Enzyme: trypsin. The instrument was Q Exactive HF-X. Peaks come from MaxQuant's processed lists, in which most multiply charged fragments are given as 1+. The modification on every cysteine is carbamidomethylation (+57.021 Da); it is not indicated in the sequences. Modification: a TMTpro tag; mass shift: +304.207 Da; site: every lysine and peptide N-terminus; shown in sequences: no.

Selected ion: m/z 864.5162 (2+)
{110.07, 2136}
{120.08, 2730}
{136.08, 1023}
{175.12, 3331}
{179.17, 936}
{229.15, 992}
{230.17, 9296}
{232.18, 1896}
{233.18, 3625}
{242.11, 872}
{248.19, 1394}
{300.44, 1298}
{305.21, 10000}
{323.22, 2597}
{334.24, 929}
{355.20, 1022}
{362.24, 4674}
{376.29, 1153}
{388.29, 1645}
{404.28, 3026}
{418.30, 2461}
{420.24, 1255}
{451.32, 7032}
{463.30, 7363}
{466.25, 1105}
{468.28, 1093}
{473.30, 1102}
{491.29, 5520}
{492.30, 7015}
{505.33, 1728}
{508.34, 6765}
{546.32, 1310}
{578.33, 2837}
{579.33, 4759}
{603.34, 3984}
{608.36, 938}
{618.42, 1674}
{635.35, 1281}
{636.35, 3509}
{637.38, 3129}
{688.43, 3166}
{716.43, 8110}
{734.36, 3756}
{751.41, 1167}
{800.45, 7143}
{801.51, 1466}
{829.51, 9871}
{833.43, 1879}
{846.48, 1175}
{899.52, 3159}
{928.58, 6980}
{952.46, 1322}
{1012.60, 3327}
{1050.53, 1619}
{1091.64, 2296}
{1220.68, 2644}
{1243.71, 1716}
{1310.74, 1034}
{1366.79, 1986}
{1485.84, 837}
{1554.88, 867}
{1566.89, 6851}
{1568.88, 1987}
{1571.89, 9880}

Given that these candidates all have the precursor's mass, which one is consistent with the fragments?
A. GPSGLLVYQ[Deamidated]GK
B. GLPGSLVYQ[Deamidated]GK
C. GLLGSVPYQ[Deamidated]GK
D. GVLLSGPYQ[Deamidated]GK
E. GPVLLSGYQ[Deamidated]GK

A, peptide GPSGLLVYQ[Deamidated]GK. Compare the matched b and y ions: 15 for A, 13 for B, 9 for C, 9 for D and 9 for E.

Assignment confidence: high, 99%
Peaks accounted for:
intact tag: 305.21
b6+: 829.51
b5+: 716.43
y4+: 800.45
y1+: 451.32
b7+: 928.58
y2+: 508.34
b1+: 362.24
b4+: 603.34
y6+: 1012.60
a5+: 688.43
y5+: 899.52
y3+: 637.38
b9+: 1220.68
b8+: 1091.64
y10+: 1366.79
a6+: 801.51
b3+: 546.32
internal PSGLL: 468.28
imm. Y: 136.08
internal PSGL: 355.20
a1+: 334.24
internal PSG: 242.11